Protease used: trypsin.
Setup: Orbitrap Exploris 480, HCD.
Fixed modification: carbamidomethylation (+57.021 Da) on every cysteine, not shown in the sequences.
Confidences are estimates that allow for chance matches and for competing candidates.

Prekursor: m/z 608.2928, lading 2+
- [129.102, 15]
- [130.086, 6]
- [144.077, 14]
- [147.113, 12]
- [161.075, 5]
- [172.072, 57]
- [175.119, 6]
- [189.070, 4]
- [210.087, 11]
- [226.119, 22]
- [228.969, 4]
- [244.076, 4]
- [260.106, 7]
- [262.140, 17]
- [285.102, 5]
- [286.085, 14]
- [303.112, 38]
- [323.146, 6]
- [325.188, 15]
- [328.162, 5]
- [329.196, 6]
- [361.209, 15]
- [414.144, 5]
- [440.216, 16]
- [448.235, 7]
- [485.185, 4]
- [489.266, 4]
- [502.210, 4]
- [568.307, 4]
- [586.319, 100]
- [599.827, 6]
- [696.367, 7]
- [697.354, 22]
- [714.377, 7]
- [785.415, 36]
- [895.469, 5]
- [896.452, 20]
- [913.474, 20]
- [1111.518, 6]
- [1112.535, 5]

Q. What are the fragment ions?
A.
147.113 → y1 +K
262.140 → y2 +D
361.209 → y3 +V
489.266 → y4 +Q
586.319 → y5 +P
714.377 → y6 +Q
785.415 → y7 +A
913.474 → y8 +Q
172.072 → b2 +NG
303.112 → b3 +M
502.210 → b5 +QA
129.102 → y1-H2O
130.086 → y1-NH3
568.307 → y5-H2O
696.367 → y6-H2O
697.354 → y6-NH3
895.469 → y8-H2O
896.452 → y8-NH3
448.235 → y8-H2O^2
285.102 → b3-H2O
286.085 → b3-NH3
414.144 → b4-NH3
485.185 → b5-NH3
144.077 → a2
161.075 → internal-GM-CO
189.070 → internal-GM
226.119 → internal-QP
260.106 → internal-MQ
325.188 → internal-PQV
328.162 → internal-QAQ
440.216 → internal-PQVD

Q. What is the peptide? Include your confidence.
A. NGMQAQPQVDK
Probability: 99%

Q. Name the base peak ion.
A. That's y5 at m/z 586.319, in other words the last 5 residues (PQVDK), charge 1+.

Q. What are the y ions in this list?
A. y1, y2, y3, y4, y5, y6, y7 and y8.

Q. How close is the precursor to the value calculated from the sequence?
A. The mass error is -0.3 ppm, as the calculated m/z is 608.2930.